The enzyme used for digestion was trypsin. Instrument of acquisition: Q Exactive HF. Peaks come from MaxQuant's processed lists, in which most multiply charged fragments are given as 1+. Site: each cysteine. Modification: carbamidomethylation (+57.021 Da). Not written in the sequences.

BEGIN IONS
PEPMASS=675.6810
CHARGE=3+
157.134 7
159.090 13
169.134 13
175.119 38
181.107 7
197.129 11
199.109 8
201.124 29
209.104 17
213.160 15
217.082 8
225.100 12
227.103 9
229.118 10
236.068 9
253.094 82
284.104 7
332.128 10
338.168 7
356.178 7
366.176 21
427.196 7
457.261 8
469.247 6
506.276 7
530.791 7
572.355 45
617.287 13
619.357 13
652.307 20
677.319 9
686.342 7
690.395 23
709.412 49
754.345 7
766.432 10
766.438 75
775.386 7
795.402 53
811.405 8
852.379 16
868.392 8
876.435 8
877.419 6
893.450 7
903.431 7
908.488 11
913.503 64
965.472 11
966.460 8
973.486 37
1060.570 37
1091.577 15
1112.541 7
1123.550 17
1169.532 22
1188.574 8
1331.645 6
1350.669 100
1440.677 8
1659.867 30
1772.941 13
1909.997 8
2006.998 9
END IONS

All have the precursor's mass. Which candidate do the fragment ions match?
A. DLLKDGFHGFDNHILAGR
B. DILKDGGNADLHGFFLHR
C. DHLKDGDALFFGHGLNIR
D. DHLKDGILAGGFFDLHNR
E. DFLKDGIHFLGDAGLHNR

C
Counting the matched b and y ions gives 3 for A, 4 for B, 16 for C, 6 for D and 2 for E.

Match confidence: almost certain
Labelled peaks:
175.119,y1
225.100,a2
253.094,b2
366.176,b3
457.261,y8^2
530.791,y9^2
572.355,y5
709.412,y6
766.432,y7
852.379,b8
913.503,y8
965.472,b9
1060.570,y9
1112.541,b10
1659.867,y15
1772.941,y16
1909.997,y17